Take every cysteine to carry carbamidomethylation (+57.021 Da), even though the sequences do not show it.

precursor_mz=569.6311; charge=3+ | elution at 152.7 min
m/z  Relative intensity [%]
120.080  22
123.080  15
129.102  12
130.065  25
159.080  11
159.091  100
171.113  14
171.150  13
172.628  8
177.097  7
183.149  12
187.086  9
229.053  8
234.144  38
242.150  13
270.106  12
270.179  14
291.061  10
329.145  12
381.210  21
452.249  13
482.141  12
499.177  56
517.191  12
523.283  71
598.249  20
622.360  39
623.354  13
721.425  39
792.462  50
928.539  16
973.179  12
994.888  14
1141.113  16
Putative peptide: EGTNDVLWAVVAAFSK
Chance of being right: 0.99
Alternative assignments: -
Modifications: none
Elemental formula: C78H119N19O24
Matched intensity: 73%
Bond coverage: 8 of 15
From protein: GOLPH3 (MEDL_38802, A0A8S3SVT6)
Position in protein: 271-286
Protein's organism: Mytilus edulis
Neutral mass: 1705.871 Da
Order not shown by the fragments: E1-D5, V6-W8, S15-K16
Marked peaks: immonium F at 120.080; y1-H2O at 129.102; immonium W at 159.091; int(AV) at 171.113; y2 at 234.144; int(VAA) at 242.150; b3-H2O at 270.106; int(AVV) at 270.179; int(NDV) at 329.145; y3 at 381.210; y4 at 452.249; b5-H2O at 499.177; b5 at 517.191; y5 at 523.283; b6-H2O at 598.249; y6 at 622.360; y7 at 721.425; y8 at 792.462

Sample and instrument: Organism: Mytilus edulis. Enzyme used for proteolysis: trypsin. Instrument | Q Exactive.